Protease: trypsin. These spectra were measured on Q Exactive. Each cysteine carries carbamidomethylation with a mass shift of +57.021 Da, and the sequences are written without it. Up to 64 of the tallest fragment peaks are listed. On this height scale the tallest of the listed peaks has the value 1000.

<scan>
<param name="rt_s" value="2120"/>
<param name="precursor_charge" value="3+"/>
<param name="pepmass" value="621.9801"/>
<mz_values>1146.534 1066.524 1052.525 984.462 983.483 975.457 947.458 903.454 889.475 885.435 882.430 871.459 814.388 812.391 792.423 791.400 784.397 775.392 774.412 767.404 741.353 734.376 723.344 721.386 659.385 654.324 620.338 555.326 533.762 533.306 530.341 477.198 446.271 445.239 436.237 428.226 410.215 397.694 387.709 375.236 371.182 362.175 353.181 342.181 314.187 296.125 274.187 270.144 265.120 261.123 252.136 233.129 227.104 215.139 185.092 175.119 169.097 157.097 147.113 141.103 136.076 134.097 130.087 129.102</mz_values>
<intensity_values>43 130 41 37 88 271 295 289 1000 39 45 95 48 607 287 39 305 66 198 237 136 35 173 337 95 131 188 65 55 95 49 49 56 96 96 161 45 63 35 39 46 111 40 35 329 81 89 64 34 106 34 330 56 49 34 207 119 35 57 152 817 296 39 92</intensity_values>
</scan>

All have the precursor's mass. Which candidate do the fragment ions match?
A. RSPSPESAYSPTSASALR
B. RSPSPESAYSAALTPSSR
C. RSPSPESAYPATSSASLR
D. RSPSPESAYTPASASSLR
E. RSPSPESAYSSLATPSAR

RSPSPESAYPATSSASLR, candidate C. Series b and y, matched ions: 11 for A, 10 for B, 15 for C, 13 for D and 10 for E.

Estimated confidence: 99%
Assigned peaks: 136.076 = Y immonium | 141.103 = int. PA-28 | 157.097 = int. SP-28 | 169.097 = int. PA | 175.119 = y(1) | 185.092 = int. SP | 227.104 = int. PE | 233.129 = int. YP-28 | 252.136 = int. PAT-18 | 261.123 = int. YP | 270.144 = int. PAT | 362.175 = b(7)-18^2+ | 371.182 = b(7)^2+ | 375.236 = y(3) | 387.709 = y(8)-18^2+ | 397.694 = b(8)-18^2+ | 410.215 = b(4)-18 | 428.226 = b(4) | 436.237 = y(9)-18^2+ | 445.239 = y(9)^2+ | 446.271 = y(4) | 533.306 = y(5) | 620.338 = y(6) | 654.324 = b(6) | 721.386 = y(7) | 723.344 = b(7)-18 | 741.353 = b(7) | 774.412 = y(8)-18 | 775.392 = y(8)-17 | 784.397 = a(8) | 792.423 = y(8) | 812.391 = b(8) | 871.459 = y(9)-18 | 889.475 = y(9) | 947.458 = a(9) | 975.457 = b(9)